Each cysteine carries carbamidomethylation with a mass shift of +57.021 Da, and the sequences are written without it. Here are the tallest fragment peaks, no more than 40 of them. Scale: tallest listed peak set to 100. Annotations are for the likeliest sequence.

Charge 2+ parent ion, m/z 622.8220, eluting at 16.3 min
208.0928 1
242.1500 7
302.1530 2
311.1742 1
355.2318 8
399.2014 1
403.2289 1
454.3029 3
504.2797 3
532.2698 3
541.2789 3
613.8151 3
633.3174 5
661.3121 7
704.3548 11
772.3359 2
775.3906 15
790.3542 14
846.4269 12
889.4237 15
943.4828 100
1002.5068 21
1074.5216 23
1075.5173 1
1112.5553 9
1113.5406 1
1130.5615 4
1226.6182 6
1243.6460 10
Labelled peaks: y4 (504.28), y5 +E (633.32), y6 +A (704.35), y7 +A (775.39), y8 +A (846.43), y9 +P (943.48), y10 +M (1074.52), b3 +GLM (302.15), b4 +P (399.20), b6 +AA (541.28), precursor-H2O 2+ (613.82), y10 isotope (1075.52)
Putative peptide: GLMPAAAEESLR [0.90]
Modifications: none
Chemical formula: C52H89N15O18S
Theoretical neutral mass: 1243.6231 Da
Matched intensity: 61%
Bonds covered: 7 of 11
Protein match: D-3-phosphoglycerate dehydrogenase (Amuc_0705, B2UQ07)
Protein positions: 374-385
Protein's organism: Akkermansia muciniphila
Residues the ladder does not order: G1-L2, E9-R12

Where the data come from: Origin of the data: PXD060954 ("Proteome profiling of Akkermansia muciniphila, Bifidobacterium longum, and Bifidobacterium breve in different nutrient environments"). The sample material stems from Akkermansia muciniphila ATCC BAA-835. Conditions of this sample: strain: ATCC BAA-835; treatment: monoculture; medium: BHI base medium; material: cell pellet; time: 24 h. The protease here was trypsin. Acquisition was done on timsTOF Pro.